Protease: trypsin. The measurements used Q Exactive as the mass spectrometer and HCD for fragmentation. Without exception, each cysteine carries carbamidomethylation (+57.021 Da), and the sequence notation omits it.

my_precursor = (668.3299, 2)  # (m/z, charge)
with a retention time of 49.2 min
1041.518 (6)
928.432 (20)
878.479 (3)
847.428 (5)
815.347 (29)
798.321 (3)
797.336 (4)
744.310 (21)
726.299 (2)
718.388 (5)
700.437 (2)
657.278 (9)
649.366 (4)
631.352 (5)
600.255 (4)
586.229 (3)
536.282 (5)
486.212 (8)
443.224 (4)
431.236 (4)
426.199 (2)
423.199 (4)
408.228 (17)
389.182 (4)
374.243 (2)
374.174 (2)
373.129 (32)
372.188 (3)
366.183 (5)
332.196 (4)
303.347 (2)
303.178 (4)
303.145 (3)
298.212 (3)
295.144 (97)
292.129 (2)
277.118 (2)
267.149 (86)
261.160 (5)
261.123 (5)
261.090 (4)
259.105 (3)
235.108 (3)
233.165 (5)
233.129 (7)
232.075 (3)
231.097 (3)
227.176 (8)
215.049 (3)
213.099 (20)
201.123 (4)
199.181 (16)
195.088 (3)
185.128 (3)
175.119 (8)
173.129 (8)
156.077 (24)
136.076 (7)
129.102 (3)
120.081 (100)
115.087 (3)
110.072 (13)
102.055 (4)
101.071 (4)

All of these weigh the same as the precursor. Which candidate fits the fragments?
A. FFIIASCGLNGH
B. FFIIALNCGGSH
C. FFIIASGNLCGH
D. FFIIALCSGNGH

The answer is FFIIASGNLCGH, option C. How many b and y ions match? 9 for A, 7 for B, 12 for C and 8 for D.

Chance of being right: 0.99
Ions assigned: 110.072 (imm(H)) | 120.081 (imm(F)) | 156.077 (y1) | 185.128 (internal-IA) | 195.088 (y2-H2O) | 199.181 (internal-II-CO) | 213.099 (y2) | 227.176 (internal-II) | 233.165 (internal-FI-CO) | 259.105 (internal-SGN) | 261.160 (internal-FI) | 267.149 (a2) | 295.144 (b2) | 298.212 (internal-IIA) | 372.188 (internal-SGNL) | 373.129 (y3) | 374.243 (internal-FII) | 408.228 (b3) | 486.212 (y4) | 600.255 (y5) | 657.278 (y6) | 718.388 (b7-H2O) | 726.299 (y7-H2O) | 744.310 (y7) | 797.336 (y8-H2O) | 798.321 (y8-NH3) | 815.347 (y8) | 928.432 (y9) | 1041.518 (y10)